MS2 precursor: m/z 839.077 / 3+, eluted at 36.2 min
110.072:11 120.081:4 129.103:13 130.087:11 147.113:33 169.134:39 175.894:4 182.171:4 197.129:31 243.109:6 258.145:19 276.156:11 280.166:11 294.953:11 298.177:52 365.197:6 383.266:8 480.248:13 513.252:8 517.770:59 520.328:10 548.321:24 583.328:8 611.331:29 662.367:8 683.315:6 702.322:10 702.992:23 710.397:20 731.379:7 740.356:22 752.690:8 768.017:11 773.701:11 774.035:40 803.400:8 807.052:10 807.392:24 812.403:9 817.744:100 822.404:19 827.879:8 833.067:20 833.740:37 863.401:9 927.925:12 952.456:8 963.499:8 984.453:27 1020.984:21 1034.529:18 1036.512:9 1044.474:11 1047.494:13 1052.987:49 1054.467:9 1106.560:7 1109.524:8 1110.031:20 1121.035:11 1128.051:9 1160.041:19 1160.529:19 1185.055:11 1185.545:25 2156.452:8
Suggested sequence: PVTLHNQALM[Oxidation]NMDARPTEGFEK - 55%; or PVTLHNQALMNM[Oxidation]DARPTEGFEK - 45%
Neutral mass: 2514.209 Da
Assignments, taking the likeliest candidate:
817.744	precursor-CH4SO³⁺
517.770	y9²⁺
298.177	b3
1052.987	y18²⁺
169.134	a2
147.113	y1
197.129	b2
984.453	y17²⁺
807.392	y7
548.321	b5
1020.984	y18-CH4SO²⁺
833.067	precursor-H2O³⁺
1110.031	y19²⁺+i
1160.041	y20²⁺
258.145	y2-H2O
1034.529	y9
480.248	y4
129.103	y1-H2O
1044.474	y18-NH3²⁺
110.072	imm(H)
276.156	y2
773.701	y20³⁺
280.166	b3-H2O
130.087	y1-NH3
1185.055	b21²⁺
520.328	a5
863.401	y15²⁺
1128.051	y20-CH4SO²⁺
827.879	y14²⁺
952.456	y17-CH4SO²⁺
1109.524	y19²⁺
963.499	y8
662.367	b6
243.109	internal-NQ
120.081	imm(F)

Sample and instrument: Biological source: Homo sapiens. MS2 fragmentation method: HCD.